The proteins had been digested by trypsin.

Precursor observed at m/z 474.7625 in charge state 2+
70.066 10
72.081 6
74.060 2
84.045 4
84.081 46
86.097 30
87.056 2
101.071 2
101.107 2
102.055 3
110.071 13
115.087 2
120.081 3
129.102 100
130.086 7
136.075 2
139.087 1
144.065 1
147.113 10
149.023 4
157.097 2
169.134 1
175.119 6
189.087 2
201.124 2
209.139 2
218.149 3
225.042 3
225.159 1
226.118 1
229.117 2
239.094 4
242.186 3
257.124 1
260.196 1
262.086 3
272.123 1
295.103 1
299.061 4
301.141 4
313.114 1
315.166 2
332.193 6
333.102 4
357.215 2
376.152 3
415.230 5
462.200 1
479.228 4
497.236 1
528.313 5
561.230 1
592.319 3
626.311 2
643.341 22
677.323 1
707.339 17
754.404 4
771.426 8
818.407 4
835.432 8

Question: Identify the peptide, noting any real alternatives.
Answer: LKDIM[Oxidation]NAK (99%)

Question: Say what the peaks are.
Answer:
immonium K-NH3	84.081
immonium L/I	86.097
immonium N	87.056
immonium K	101.107
y1-H2O	129.102
y1-NH3	130.086
y1	147.113
y2-NH3	201.124
y2	218.149
b2-NH3	225.159
b2	242.186
y3-NH3	315.166
y3	332.193
b3	357.215
int. DIM[Oxidation]	376.152
y4-CH4SO	415.230
y4-NH3	462.200
y4	479.228
y5-CH4SO	528.313
y5	592.319
y6-CH4SO	643.341
y6	707.339
y7-NH3	818.407
y7	835.432

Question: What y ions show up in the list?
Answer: y1, y2, y3, y4, y5, y6 and y7.